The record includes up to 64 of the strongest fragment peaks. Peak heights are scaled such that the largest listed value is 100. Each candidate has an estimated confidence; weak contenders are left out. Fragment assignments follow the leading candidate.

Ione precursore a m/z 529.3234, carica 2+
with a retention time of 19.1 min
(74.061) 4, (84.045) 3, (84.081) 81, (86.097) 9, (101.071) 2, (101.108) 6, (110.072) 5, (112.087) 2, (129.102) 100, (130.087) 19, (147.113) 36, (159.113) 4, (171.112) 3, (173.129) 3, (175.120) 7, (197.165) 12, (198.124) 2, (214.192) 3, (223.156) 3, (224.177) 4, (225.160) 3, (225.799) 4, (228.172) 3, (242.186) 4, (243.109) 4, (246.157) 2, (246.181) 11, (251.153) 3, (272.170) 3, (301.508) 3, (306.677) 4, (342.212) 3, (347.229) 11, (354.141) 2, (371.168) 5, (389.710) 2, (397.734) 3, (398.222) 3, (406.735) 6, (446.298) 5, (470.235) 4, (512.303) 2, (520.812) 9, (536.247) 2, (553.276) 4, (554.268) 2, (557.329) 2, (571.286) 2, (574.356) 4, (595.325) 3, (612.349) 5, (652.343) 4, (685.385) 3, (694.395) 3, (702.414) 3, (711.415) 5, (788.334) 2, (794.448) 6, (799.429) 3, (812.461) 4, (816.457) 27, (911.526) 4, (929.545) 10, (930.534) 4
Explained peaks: y1-H2O (129.10), Imm-K-NH3 (84.08), y1 (147.11), y7 (816.46), y1-NH3 (130.09), y3 (347.23), y2 (246.18), y8 (929.55), parent-NH3 2+ (520.81), Imm-L/I (86.10), a1 (101.11), b7-H2O (794.45), b7 2+ (406.74), int. NQQ (371.17), y4 (446.30), b6 (711.42), b5 (612.35), b7 (812.46), y5 (574.36), b5 2+ (306.68), b2 (242.19), int. NQ (243.11), Imm-T (74.06), int. NQQV (470.24), b2-H2O (224.18), b8 (911.53), y6 (702.41), y2-H2O (228.17), y7-NH3 (799.43), b7-H2O 2+ (397.73), b2-NH3 (225.16), b7-NH3 2+ (398.22), Imm-Q-NH3 (84.05), b5-NH3 (595.33), y6-NH3 (685.39), a2 (214.19), b6-NH3 (694.40), Imm-Q (101.07), y5-NH3 (557.33)
Putative peptide: KINQQVTVK (near certain)
Modifications: none
Chemical formula: C46H84N14O14
Calculated mass: 1056.6291 Da
From protein: Trigger factor (tig, A0ABY6I559)
Residues: 34-42
Measured neutral mass: 1056.632 Da

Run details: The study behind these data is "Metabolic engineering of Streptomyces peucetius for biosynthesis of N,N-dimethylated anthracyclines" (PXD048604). The sample analysed here came from Streptomyces peucetius subsp. caesius. Protein cleavage by trypsin. For these measurements the instrument was Q Exactive HF and fragmentation was done by HCD.